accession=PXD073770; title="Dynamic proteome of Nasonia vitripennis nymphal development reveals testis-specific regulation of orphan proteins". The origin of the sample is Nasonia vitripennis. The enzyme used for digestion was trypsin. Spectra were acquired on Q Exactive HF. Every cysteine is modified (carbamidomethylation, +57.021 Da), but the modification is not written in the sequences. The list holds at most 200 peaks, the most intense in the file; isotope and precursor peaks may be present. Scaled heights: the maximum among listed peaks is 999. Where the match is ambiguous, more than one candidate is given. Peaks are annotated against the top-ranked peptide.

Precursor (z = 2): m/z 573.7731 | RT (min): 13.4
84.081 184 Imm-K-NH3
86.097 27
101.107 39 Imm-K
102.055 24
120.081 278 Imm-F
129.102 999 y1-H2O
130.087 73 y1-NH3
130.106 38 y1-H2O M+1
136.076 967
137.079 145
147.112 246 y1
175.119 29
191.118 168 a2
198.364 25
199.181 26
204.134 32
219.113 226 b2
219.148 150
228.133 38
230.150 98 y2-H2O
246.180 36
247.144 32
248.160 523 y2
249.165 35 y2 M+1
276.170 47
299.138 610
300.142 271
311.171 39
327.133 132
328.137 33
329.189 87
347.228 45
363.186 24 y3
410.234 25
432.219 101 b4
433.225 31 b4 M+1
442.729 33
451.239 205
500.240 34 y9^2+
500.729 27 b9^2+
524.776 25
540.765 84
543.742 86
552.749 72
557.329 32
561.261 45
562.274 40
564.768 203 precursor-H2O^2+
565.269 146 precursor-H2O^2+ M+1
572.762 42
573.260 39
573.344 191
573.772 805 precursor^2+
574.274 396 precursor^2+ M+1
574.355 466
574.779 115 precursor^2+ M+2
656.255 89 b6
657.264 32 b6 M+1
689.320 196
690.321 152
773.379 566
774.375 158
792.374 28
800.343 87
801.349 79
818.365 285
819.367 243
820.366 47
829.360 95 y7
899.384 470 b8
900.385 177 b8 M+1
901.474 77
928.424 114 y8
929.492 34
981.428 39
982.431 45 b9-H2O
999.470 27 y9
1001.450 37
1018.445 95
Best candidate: FAVNSDKDTK plus a sodium ion in place of a proton (+21.982 Da), site not determined
Chance of being right: 0.90